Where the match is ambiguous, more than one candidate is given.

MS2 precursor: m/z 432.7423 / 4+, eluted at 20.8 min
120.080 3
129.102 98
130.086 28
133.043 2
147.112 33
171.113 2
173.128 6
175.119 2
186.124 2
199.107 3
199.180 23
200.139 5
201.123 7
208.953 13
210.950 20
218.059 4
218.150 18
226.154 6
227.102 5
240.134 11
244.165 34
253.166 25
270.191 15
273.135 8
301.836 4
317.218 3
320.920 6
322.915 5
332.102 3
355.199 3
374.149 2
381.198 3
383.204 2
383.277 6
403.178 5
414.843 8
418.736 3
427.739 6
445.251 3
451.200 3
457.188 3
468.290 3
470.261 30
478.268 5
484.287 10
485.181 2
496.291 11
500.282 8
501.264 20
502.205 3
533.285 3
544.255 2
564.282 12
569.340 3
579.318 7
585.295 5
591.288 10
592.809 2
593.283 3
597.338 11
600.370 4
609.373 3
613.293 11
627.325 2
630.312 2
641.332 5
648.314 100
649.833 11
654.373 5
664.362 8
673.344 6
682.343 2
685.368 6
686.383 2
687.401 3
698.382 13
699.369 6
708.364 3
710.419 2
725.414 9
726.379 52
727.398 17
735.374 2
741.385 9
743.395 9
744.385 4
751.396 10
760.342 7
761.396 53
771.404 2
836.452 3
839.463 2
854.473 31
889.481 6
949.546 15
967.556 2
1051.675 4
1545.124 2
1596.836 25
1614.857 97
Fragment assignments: 648.314 (y6) | 129.102 (y1-H2O) | 1614.857 (y14) | 761.396 (y7) | 147.112 (y1) | 130.086 (y1-NH3) | 1596.836 (y14-H2O) | 199.180 (a2) | 501.264 (y13(3+)) | 218.150 (y2) | 270.191 (int. LR) | 949.546 (b8-H2O) | 496.291 (int. LRPE) | 751.396 (y13(2+)) | 484.287 (b8(2+)) | 591.288 (y5) | 201.123 (y2-NH3) | 673.344 (y12(2+)) | 889.481 (y8) | 383.277 (b3) | 227.102 (int. PE) | 200.139 (y2-H2O) | 218.059 (int. GC[Carbamidomethyl]) | 332.102 (int. GC[Carbamidomethyl]N) | 609.373 (b5) | 445.251 (y8(2+)) | 569.340 (b10(2+)) | 199.107 (int. PE-CO) | 317.218 (y3) | 381.198 (y7(2+)) | 839.463 (b7) | 383.204 (int. RPE) | 374.149 (int. C[Carbamidomethyl]NV) | 133.043 (C(cam) immonium) | 967.556 (b8) | 710.419 (b6) | 171.113 (int. IG)
Ranking:
1) LLRPETEKIGC[Carbamidomethyl]NVAK | confident, 99%
Modifications: carbamidomethylation on C11
Precursor error: +0.1 ppm
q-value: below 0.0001
Neutral mass: 1726.940 Da
Order not fixed by the main ion series: P4-E5, C11-N12

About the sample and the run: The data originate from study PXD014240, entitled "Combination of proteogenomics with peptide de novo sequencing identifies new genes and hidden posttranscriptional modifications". Material from Sordaria macrospora was analysed. Conditions of this sample: strain: R19027 (wild type); genotype: wild type; genome: PRJNA391581; material: mycelium; time: 7 days; medium: BMM liquid medium; method: trypsin digestion, pH 8. Cleaved with trypsin.